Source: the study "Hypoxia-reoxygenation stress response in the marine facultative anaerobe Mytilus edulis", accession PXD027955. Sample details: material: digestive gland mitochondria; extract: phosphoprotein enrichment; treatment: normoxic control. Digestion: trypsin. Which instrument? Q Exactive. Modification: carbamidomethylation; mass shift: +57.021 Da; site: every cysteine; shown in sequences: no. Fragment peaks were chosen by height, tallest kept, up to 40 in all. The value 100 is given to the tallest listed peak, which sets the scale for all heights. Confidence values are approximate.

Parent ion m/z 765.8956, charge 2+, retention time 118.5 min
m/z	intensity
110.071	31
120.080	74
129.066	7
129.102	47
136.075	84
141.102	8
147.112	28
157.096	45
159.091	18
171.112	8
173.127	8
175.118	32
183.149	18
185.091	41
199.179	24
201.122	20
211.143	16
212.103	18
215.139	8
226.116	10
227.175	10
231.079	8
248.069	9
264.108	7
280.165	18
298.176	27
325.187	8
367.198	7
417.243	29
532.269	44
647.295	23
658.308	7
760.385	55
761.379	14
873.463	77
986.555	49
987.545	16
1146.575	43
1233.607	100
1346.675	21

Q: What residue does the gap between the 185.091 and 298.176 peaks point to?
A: A difference of 113.085 is observed; it matches leucine or isoleucine (L/I), residue mass 113.084.

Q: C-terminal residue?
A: R (arginine).

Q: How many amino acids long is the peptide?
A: Its length is 13 residues.

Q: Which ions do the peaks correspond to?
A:
- a2, 157.096
- LS-CO internal, 173.127
- y1, 175.118
- PL-CO internal, 183.149
- b2, 185.091
- II-CO internal, 199.179
- LS internal, 201.122
- PL internal, 211.143
- II internal, 227.175
- SC internal, 248.069
- b3-H2O, 280.165
- b3, 298.176
- b4-H2O, 367.198
- y3, 417.243
- y4, 532.269
- y5, 647.295
- y6, 760.385
- y7, 873.463
- y8, 986.555
- y9, 1146.575
- y10, 1233.607

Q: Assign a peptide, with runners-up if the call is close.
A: SPLSCIIIDDIER, very strong